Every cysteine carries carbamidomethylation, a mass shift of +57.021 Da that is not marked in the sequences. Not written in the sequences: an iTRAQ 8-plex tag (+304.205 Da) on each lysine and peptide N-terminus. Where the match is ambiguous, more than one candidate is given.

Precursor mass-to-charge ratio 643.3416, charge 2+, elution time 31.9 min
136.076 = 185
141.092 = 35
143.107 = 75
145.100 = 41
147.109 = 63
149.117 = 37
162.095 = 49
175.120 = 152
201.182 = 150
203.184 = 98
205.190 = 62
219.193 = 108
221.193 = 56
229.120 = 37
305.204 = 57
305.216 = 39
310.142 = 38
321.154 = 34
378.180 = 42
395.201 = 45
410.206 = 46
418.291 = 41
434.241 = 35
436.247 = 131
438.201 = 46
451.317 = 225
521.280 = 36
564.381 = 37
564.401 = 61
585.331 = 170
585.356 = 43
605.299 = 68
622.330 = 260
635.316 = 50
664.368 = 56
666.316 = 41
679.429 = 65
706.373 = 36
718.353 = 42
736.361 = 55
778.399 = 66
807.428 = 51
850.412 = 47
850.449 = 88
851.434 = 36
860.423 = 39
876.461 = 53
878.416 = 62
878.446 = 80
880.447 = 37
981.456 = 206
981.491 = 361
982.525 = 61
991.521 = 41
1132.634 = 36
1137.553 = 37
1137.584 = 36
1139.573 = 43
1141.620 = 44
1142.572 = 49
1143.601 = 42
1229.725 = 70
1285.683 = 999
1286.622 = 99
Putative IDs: {"MLDNLGYR": "98%"}
Modified residues: only the fixed ones; Molecular formula: C49[13C]7H92N15[15N]O16S; Monoisotopic mass: 1284.6803 Da; Bond coverage: 5 of 7; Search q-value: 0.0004; Order taken from the database: L2-D3, G6-Y7
Ion assignments: 175.120 (y1) | 395.201 (y3) | 622.330 (y5) | 850.449 (y7) | 436.247 (b1) | 664.368 (b3) | 778.399 (b4) | 321.154 (y2-NH3) | 378.180 (y3-NH3) | 605.299 (y5-NH3) | 1285.683 (p) | 136.076 (immonium Y)

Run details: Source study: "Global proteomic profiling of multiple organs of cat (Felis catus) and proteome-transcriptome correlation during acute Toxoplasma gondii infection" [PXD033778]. The sample is from Felis catus. The sample: time: 7 days post-infection. Proteins were subjected to digestion with trypsin. Tandem mass spectra were obtained on TripleTOF 5600.